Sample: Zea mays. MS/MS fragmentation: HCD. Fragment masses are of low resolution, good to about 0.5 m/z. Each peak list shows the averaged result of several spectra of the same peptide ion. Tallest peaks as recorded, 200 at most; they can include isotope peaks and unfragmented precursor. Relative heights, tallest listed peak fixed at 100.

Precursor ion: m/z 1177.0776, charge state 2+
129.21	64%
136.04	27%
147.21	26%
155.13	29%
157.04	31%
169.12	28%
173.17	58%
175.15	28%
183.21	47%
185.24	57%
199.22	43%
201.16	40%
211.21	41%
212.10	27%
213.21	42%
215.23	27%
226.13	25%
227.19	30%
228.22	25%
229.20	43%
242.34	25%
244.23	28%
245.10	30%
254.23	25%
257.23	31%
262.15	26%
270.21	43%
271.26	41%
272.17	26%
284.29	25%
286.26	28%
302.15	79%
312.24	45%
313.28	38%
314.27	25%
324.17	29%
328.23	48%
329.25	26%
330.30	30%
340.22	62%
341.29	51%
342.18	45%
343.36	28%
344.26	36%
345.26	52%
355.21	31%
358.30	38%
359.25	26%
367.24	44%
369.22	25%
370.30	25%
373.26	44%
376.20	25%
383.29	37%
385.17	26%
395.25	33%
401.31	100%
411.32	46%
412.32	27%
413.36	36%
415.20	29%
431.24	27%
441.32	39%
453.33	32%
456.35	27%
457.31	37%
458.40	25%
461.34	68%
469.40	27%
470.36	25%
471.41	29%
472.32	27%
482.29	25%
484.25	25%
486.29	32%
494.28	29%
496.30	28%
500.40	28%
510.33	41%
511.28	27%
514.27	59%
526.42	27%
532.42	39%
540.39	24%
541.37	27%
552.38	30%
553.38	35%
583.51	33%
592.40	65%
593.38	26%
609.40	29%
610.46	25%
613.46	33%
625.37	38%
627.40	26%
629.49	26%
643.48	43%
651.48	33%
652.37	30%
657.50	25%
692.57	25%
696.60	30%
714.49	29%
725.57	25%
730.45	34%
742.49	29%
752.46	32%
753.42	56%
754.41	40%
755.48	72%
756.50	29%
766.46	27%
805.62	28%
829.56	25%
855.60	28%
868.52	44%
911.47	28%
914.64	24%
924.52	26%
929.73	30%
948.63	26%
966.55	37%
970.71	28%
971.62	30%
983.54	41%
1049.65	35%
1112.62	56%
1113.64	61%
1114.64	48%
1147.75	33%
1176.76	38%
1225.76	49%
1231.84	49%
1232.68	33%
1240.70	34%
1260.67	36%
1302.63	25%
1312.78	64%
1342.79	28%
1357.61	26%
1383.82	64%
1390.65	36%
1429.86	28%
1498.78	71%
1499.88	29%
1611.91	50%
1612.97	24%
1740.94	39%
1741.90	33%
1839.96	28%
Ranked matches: {"GDEVIVELDASLEDLYMGGSLK": "high"}
Modifications: none
Chemical formula: C102H165N23O38S
Interpreted peaks:
147.21: y1
461.34: y5
592.40: y6
755.48: y7
868.52: y8
983.54: y9
1112.62: y10
1225.76: y11
1312.78: y12
1383.82: y13
692.57: y13^2
1498.78: y14
1611.91: y15
1740.94: y16
1839.96: y17
173.17: b2
302.15: b3
401.31: b4
514.27: b5
613.46: b6
742.49: b7
855.60: b8
970.71: b9
129.21: y1-H2O
242.34: y2-H2O
155.13: b2-H2O
284.29: b3-H2O
383.29: b4-H2O
496.30: b5-H2O
714.49: a7
1342.79: a13
136.04: immonium Y
593.38: y6+i
756.50: y7+i
1499.88: y14+i
1612.97: y15+i
1741.90: y16+i